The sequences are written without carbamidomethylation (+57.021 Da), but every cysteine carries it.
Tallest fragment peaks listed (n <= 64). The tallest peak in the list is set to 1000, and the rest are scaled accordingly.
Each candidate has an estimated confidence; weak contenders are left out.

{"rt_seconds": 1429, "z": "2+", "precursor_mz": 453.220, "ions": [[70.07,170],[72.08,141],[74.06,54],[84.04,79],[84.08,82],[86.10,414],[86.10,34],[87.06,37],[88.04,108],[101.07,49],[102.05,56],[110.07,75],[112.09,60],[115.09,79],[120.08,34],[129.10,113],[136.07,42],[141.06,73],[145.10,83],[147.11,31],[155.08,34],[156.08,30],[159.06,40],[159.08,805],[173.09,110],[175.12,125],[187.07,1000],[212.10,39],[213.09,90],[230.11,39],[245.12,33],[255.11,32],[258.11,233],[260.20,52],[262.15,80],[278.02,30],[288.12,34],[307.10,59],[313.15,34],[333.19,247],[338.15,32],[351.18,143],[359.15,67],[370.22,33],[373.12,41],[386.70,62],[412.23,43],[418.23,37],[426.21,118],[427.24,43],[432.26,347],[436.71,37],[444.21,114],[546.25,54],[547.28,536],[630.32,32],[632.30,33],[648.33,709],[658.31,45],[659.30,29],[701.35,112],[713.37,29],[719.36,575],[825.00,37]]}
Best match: DAATDVASR
Conf.: 0.99
Could also be: none found
Chemical formula: C35H60N12O16
Theoretical neutral mass: 904.4250 Da
Matched intensity: 71%
Assigned peaks: 187.07 (b2); 159.08 (a2); 648.33 (y6); 719.36 (y7); 547.28 (y5); 432.26 (y4); 333.19 (y3); 258.11 (b3); 351.18 (y7-H2O++); 72.08 (imm(V)); 175.12 (y1); 444.21 (precursor-H2O++); 701.35 (y7-H2O); 173.09 (internal-AT); 88.04 (a1); 145.10 (internal-AT-CO); 262.15 (y2); 359.15 (b4); 386.70 (y8-H2O++); 112.09 (imm(R-NH3)); 74.06 (imm(T)); 230.11 (a3); 155.08 (internal-AT-H2O); 288.12 (internal-ATD); 245.12 (y2-NH3); 630.32 (y6-H2O)

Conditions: The sample was taken from Homo sapiens. Sample conditions: strain: HEK293T; material: immunoprecipitated Flag-tagged G6PD (gel band); extract: anti-Flag immunoprecipitation, in-gel tryptic digest. Digestion: trypsin. The instrument in this experiment was Q Exactive; ions were fragmented by HCD.